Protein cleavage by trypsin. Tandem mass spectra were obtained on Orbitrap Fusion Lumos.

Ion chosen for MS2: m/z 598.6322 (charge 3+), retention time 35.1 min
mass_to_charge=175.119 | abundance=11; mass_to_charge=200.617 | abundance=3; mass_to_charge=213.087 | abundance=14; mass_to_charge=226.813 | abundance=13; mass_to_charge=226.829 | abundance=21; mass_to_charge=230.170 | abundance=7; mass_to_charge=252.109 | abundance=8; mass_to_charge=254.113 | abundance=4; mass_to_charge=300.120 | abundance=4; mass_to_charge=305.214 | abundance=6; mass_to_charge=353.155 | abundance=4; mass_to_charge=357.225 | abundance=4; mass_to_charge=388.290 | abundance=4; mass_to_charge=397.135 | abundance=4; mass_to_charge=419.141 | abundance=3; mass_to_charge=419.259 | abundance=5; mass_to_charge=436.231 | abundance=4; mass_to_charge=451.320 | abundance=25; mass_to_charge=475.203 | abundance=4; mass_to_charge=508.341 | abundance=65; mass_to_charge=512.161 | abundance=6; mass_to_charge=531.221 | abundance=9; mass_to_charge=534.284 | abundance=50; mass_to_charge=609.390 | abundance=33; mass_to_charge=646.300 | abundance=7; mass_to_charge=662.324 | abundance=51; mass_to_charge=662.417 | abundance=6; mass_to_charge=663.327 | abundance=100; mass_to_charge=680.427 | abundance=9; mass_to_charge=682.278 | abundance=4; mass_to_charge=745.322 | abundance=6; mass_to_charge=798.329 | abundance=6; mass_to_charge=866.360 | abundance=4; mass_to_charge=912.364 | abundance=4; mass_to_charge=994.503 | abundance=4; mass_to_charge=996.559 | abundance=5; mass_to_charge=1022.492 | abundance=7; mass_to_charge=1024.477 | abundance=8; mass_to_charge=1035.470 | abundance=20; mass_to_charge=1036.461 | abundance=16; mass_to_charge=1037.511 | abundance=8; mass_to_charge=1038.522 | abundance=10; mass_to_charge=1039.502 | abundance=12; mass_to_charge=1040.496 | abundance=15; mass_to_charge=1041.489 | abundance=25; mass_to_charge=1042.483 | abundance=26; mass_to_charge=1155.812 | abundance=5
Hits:
  [Acetyl]-STSDDIHNTTATGK[TMTpro] (confidence 90%)
Chemical formula: C67[13C]7H121N19[15N]2O30; Calculated monoisotopic mass: 1792.8764 Da; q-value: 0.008; Neutral mass: 1792.875 Da; Residues the ladder does not order: S1-H7
Peak labels:
- y(1), 451.320
- y(2), 508.341
- y(3), 609.390
- y(4), 680.427
- y(7), 996.559
- b(7), 798.329
- b(8), 912.364
- y(4)-18, 662.417
- b(2)-18, 213.087
- b(3)-18, 300.120
- int. HNT, 353.155
- int. TSDD, 419.141
- intact tag, 305.214